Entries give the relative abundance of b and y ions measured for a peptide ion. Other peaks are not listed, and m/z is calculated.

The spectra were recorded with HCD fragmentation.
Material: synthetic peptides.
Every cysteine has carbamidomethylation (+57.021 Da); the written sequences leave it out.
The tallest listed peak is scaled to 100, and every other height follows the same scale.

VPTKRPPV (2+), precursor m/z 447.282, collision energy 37
(197.128,4) (b_2+)
(215.139,6) (y_2+)
(298.698,1) (y_5++)
(312.192,22) (y_3+)
(340.216,3) (b_6++)
(349.221,8) (y_6++)
(388.742,4) (b_7++)
(397.748,53) (y_7++)
(468.293,14) (y_4+)
(596.388,45) (y_5+)
(679.425,6) (b_6+)
(697.436,100) (y_6+)
(776.478,2) (b_7+)
(794.488,32) (y_7+)

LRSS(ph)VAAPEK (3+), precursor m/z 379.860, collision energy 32
(147.113,20) (y_1+)
(187.108,11) (y_3++)
(222.626,1) (y_4++)
(258.145,15) (y_5++)
(270.192,10) (b_2+)
(276.155,16) (y_2+)
(357.224,2) (b_3+)
(373.208,100) (y_3+)
(444.245,22) (y_4+)
(515.282,24) (y_5+)
(524.223,1) (b_4+)
(623.291,10) (b_5+)
(694.328,8) (b_6+)

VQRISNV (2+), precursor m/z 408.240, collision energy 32
(118.086,40) (y_1+)
(228.134,16) (b_2+)
(232.129,9) (y_2+)
(384.235,42) (b_3+)
(497.319,13) (b_4+)
(584.352,40) (b_5+)
(588.346,56) (y_5+)
(698.394,100) (b_6+)
(716.405,96) (y_6+)

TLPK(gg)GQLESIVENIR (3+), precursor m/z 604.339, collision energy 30
(175.119,2) (y_1+)
(215.139,17) (b_2+)
(288.203,1) (y_2+)
(315.682,3) (y_5++)
(402.246,5) (y_3+)
(531.289,15) (y_4+)
(630.357,31) (y_5+)
(739.410,3) (b_6+)
(743.441,7) (y_6+)
(750.412,4) (y_12++)
(798.939,100) (y_13++)
(830.473,22) (y_7+)
(959.516,6) (y_8+)
(1068.568,1) (b_9+)
(1072.600,2) (y_9+)
(1257.680,5) (y_11+)

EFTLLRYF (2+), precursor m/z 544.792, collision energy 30
(166.086,10) (y_1+)
(277.118,12) (b_2+)
(329.150,7) (y_2+)
(356.213,8) (y_5++)
(378.166,5) (b_3+)
(485.251,47) (y_3+)
(598.335,100) (y_4+)
(711.419,41) (y_5+)
(760.435,3) (b_6+)
(812.466,75) (y_6+)

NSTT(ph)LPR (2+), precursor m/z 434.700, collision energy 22
(175.119,25) (y_1+)
(202.082,89) (b_2+)
(272.172,100) (y_2+)
(303.130,8) (b_3+)
(334.162,14) (y_5++)
(377.678,76) (y_6++)
(385.256,36) (y_3+)
(566.270,29) (y_4+)
(667.317,96) (y_5+)
(754.349,35) (y_6+)

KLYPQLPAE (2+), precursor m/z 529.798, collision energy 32
(148.060,21) (y_1+)
(219.098,15) (y_2+)
(242.186,6) (b_2+)
(315.684,7) (b_5++)
(316.150,100) (y_3+)
(372.226,2) (b_6++)
(405.250,31) (b_3+)
(420.753,1) (b_7++)
(429.234,17) (y_4+)
(630.361,27) (b_5+)
(654.346,13) (y_6+)
(743.445,73) (b_6+)
(817.409,2) (y_7+)
(911.535,10) (b_8+)

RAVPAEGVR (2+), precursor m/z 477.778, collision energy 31
(175.119,100) (y_1+)
(327.214,29) (b_3+)
(331.209,71) (y_3+)
(495.304,14) (b_5+)
(624.346,71) (b_6+)
(628.341,86) (y_6+)
(681.368,71) (b_7+)
(727.410,29) (y_7+)
(780.436,57) (b_8+)
(798.447,71) (y_8+)

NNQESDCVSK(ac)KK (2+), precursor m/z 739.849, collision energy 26
(147.113,14) (y_1+)
(229.093,39) (b_2+)
(275.208,28) (y_2+)
(357.152,49) (b_3+)
(396.226,8) (y_6++)
(445.313,8) (y_3+)
(486.194,27) (b_4+)
(532.345,43) (y_4+)
(573.226,8) (b_5+)
(625.806,65) (y_10++)
(682.827,51) (y_11++)
(791.444,54) (y_6+)
(906.471,23) (y_7+)
(947.352,10) (b_8+)
(993.503,100) (y_8+)
(1122.546,80) (y_9+)
(1250.604,25) (y_10+)